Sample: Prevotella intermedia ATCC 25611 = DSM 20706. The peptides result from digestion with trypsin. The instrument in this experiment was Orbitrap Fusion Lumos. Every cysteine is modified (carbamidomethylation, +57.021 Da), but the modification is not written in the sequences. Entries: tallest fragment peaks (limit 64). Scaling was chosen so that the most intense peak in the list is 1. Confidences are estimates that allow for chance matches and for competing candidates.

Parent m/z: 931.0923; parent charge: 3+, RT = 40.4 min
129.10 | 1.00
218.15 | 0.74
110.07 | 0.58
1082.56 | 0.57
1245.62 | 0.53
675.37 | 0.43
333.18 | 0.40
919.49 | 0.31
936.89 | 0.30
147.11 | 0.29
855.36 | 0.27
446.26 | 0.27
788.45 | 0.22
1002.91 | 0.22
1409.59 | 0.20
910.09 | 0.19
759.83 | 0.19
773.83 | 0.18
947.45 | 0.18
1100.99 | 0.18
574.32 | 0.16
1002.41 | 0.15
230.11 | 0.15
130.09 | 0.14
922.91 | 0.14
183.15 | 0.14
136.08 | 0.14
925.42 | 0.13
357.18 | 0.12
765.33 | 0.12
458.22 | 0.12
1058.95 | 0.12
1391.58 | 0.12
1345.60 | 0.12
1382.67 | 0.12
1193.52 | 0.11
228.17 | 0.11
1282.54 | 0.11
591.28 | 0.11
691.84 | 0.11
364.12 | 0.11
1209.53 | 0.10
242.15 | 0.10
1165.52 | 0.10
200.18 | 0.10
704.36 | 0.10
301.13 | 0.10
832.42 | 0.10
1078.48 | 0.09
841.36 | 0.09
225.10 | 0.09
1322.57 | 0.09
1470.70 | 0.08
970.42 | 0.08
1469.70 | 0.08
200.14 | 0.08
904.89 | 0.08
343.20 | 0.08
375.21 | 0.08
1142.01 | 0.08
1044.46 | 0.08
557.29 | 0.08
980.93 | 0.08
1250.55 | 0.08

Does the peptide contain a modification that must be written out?
Yes, the peptide is modified: oxidation on M3.

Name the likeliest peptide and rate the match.
KVM[Oxidation]SELQDMDESHYYMITQLDAK, high, 99%

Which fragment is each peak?
y1 = 147.11 | y2 = 218.15 | y3 = 333.18 | y4 = 446.26 | y5 = 574.32 | y6 = 675.37 | y7 = 788.45 | y8 = 919.49 | y9 = 1082.56 | y10 = 1245.62 | y11 = 1382.67 | y11(2+) = 691.84 | y12 = 1469.70 | y15(2+) = 922.91 | y17(2+) = 1044.46 | y19(2+) = 1165.52 | y21(2+) = 1282.54 | b2 = 228.17 | b3 = 375.21 | b5 = 591.28 | b6 = 704.36 | b7 = 832.42 | b8 = 947.45 | b9 = 1078.48 | b10 = 1193.52 | b11 = 1322.57 | b12 = 1409.59 | b13(2+) = 773.83 | b14(2+) = 855.36 | b15(2+) = 936.89 | b16(2+) = 1002.41 | b17(2+) = 1058.95 | y1-18 = 129.10 | y1-17 = 130.09 | y2-18 = 200.14 | y5-17 = 557.29 | y21-64(2+) = 1250.55 | b12-64 = 1345.60 | b12-18 = 1391.58 | a2 = 200.18 | p-17(3+) = 925.42 | internal SH = 225.10 | internal TQ = 230.11 | internal LQ = 242.15 | internal HY = 301.13 | internal ITQ = 343.20 | internal LQD = 357.18 | internal M[Oxidation]SE = 364.12 | internal SELQ = 458.22 | imm H = 110.07 | imm Y = 136.08 | b16(2+) iso1 = 1002.91 | y12 iso1 = 1470.70

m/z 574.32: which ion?
The m/z 574.32 peak is y5, meaning the last 5 residues (QLDAK), charge 1+.